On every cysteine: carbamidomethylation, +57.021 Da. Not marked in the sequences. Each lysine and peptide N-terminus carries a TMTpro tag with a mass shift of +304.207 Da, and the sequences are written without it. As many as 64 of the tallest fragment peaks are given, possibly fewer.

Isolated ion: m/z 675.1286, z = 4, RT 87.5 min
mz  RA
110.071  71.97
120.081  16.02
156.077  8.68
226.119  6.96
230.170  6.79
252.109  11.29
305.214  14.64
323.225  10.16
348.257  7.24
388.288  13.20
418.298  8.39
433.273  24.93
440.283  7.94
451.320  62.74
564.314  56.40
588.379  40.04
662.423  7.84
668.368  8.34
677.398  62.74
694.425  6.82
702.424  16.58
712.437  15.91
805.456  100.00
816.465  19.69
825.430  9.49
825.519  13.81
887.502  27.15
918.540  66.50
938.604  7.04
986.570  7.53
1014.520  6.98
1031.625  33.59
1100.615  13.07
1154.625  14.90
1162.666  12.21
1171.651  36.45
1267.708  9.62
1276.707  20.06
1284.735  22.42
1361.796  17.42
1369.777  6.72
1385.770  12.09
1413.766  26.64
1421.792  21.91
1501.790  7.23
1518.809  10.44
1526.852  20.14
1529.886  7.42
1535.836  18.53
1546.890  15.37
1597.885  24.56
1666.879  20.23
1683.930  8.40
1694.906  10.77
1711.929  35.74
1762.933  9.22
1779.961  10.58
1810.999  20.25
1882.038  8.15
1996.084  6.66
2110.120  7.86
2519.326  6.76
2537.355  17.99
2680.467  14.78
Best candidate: QMLQLLMNHLANVANNHK
Probability correct: 99%
Mods: only the fixed ones | Precursor mass error: -0.4 ppm | Intensity explained: 81% | From protein: Rho GTPase-activating protein 26 (Arhgap26, A0A8I6APL5) | Observed mass: 2696.485 Da
Explained peaks: 110.071 [imm H]; 252.109 [internal NH]; 305.214 [cleaved tag]; 433.273 [b1+]; 451.320 [y1+]; 564.314 [b2+]; 588.379 [y2+]; 677.398 [b3+]; 702.424 [y3+]; 805.456 [b4+]; 816.465 [y4+]; 825.430 [y12-NH3++]; 887.502 [y5+]; 918.540 [b5+]; 986.570 [y6+]; 1031.625 [b6+]; 1100.615 [y7+]; 1154.625 [y8-NH3+]; 1162.666 [b7+]; 1171.651 [y8+]; 1267.708 [y9-NH3+]; 1276.707 [b8+]; 1284.735 [y9+]; 1385.770 [a9+]; 1413.766 [b9+]; 1421.792 [y10+]; 1518.809 [y11-NH3+]; 1526.852 [b10+]; 1535.836 [y11+]; 1597.885 [b11+]; 1666.879 [y12+]; 1683.930 [a12+]; 1694.906 [b12-NH3+]; 1711.929 [b12+]; 1762.933 [y13-NH3+]; 1779.961 [y13+]; 1810.999 [b13+]; 1882.038 [b14+]; 1996.084 [b15+]; 2110.120 [b16+]

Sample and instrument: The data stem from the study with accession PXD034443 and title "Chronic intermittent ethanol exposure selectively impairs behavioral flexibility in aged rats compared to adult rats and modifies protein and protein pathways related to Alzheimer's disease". The sample was sourced from Rattus norvegicus. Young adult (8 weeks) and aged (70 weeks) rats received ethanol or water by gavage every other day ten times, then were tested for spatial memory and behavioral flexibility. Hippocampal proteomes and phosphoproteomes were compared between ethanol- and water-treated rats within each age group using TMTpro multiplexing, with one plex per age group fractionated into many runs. Conditions of this sample: material: hippocampus; time: aged (70 weeks old at start); tmt mix: ethanol gavage and water gavage rats; fraction: 5. Enzyme used for proteolysis: trypsin. Acquired on Q Exactive HF.